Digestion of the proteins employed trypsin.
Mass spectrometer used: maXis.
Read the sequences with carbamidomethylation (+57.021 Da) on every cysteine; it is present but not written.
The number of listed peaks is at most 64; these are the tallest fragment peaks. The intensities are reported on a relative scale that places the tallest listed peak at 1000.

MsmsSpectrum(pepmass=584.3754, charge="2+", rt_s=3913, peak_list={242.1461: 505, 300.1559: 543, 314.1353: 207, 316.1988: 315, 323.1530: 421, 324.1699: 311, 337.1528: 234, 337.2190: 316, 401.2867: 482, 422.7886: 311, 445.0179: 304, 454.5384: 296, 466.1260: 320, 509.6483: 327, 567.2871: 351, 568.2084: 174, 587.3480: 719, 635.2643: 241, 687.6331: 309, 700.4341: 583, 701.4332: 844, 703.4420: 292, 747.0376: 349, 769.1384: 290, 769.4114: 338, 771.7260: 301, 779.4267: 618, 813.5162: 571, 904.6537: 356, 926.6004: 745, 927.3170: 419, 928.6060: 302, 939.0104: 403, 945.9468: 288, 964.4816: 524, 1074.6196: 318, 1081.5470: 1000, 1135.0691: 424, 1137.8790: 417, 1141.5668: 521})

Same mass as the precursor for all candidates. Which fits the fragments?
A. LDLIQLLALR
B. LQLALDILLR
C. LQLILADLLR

Which one? C, LQLILADLLR. In terms of matched b and y ions, the counts are 0 for A, 4 for B and 6 for C.

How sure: near certain, 99%
Fragment matches: 242.1461 -> b2; 300.1559 -> int LAD; 337.2190 -> b3-H2O; 401.2867 -> y3; 587.3480 -> y5; 700.4341 -> y6; 813.5162 -> y7; 926.6004 -> y8